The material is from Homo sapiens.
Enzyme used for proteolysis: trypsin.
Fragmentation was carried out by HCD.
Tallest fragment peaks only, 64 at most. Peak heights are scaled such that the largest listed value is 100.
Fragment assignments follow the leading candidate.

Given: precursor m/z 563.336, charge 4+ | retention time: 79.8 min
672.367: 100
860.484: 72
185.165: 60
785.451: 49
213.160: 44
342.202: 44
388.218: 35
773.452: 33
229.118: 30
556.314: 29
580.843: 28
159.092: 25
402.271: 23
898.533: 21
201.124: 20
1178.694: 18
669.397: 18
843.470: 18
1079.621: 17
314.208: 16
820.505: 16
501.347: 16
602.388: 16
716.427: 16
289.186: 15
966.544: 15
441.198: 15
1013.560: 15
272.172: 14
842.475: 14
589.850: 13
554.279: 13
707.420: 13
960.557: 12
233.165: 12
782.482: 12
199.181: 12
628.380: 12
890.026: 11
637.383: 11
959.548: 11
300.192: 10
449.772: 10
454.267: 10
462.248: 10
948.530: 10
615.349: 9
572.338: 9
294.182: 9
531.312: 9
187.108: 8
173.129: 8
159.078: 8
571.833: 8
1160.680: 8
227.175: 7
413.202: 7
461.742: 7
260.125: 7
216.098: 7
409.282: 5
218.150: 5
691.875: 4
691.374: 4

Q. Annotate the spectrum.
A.
int TG 159.078
a2 185.165
int VS 187.108
y2-17 201.124
b2 213.160
int NT 216.098
y2 218.150
int TGT 260.125
y3 289.186
int VSI 300.192
b3 314.208
y4 402.271
b5-18 454.267
b12-18^2 580.843
b12^2 589.850
y6 602.388
b13-18^2 637.383
y7 716.427
y8 773.452
b8-18 820.505
y9-18 842.475
y9 860.484
y18^2 890.026
y10 959.548
y20-17^2 960.557
b12-18 1160.680
b12 1178.694

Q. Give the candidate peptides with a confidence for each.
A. VLTGTPLRPGVSIVSGNTVLAAK
Estimated probability: 99%
Runners-up: none

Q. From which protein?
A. Chromodomain-helicase-DNA-binding protein 8 (CHD8, Q9HCK8), residues 205 to 227.

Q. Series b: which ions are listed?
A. b2, b3 and b12.

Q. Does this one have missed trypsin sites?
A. No missed cleavages.